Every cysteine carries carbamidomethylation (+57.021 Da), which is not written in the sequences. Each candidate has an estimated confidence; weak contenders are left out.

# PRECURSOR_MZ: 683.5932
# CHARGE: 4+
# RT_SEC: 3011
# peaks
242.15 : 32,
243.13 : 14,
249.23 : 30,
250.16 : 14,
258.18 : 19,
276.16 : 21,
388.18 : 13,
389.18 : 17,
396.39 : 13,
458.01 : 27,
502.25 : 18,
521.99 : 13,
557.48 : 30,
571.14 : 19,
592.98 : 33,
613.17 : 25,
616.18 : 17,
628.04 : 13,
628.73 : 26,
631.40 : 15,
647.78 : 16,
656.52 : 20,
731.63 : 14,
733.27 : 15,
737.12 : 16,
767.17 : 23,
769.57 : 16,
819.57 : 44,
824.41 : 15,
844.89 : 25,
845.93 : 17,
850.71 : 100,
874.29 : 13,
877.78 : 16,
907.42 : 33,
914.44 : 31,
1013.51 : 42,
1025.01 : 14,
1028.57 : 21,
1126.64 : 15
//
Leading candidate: YLPPYVFYGVNYAAAEDISHSAKR
Reliability: highly likely, 90%
Modified residues: none
Elemental formula: C128H183N31O36
Monoisotopic mass: 2730.3442 Da
Bonds covered: 8 of 23
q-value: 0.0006
From protein: General stress protein 14 (ywrO, P80871)
Location: 142-165
Protein's organism: Bacillus subtilis
Assignments: a2 = 249.23, y9^2 = 521.99, y10^2 = 557.48, y11^2 = 592.98, y12^2 = 628.73, b6 = 733.27, y14^2 = 767.17, y22^3 = 819.57, y16^2 = 844.89

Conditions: The sample was prepared from Bacillus subtilis subsp. subtilis NCIB 3610 = ATCC 6051 = DSM 10. Experimental condition: strain: NCIB 3610; material: pellicle biofilm cells; time: 32 h. The proteins underwent trypsin digestion. For these spectra the fragmentation method was HCD. The fragment scans are low resolution (about ±0.5 m/z).